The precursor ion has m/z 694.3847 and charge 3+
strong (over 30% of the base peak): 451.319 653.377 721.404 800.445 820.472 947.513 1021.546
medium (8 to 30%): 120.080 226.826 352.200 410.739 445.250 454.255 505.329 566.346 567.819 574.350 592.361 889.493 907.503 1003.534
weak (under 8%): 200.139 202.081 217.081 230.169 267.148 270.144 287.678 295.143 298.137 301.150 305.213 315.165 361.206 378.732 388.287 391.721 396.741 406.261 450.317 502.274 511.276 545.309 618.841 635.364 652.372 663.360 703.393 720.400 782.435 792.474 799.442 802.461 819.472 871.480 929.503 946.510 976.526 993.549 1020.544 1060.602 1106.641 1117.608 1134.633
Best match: (tmtpro)-TVSEVSNIFFSDK(tmtpro)
Probability: 0.99
Modifications: a TMTpro tag on the N-terminus and a TMTpro tag on K13
Formula: C82[13C]14H151N17[15N]4O29
Calculated mass: 2080.1338 Da
Intensity explained: 78%
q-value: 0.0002
Observed mass: 2080.132 Da
Marked peaks: 451.319 (y1), 566.346 (y2), 653.377 (y3), 800.445 (y4), 947.513 (y5), 1060.602 (y6), 406.261 (b1), 505.329 (b2), 592.361 (b3), 721.404 (b4), 820.472 (b5), 907.503 (b6), 1021.546 (b7), 1134.633 (b8), 635.364 (y3-H2O), 782.435 (y4-H2O), 391.721 (y4-H2O++), 929.503 (y5-H2O), 574.350 (b3-H2O), 703.393 (b4-H2O), 802.461 (b5-H2O), 889.493 (b6-H2O), 1003.534 (b7-H2O), 1117.608 (b8-NH3), 792.474 (a5), 993.549 (a7), 1106.641 (a8), 202.081 (internal-SN), 217.081 (internal-SE), 267.148 (internal-FF-CO), 295.143 (internal-FF), 301.150 (internal-VSN), 315.165 (internal-SNI), 120.080 (imm F), 305.213 (tag ion)

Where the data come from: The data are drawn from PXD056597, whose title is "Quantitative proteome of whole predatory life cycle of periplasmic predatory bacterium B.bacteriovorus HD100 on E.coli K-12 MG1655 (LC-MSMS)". The specimen is from Bdellovibrio bacteriovorus HD100. Protease for the digest: trypsin. Recorded on Orbitrap Fusion Lumos.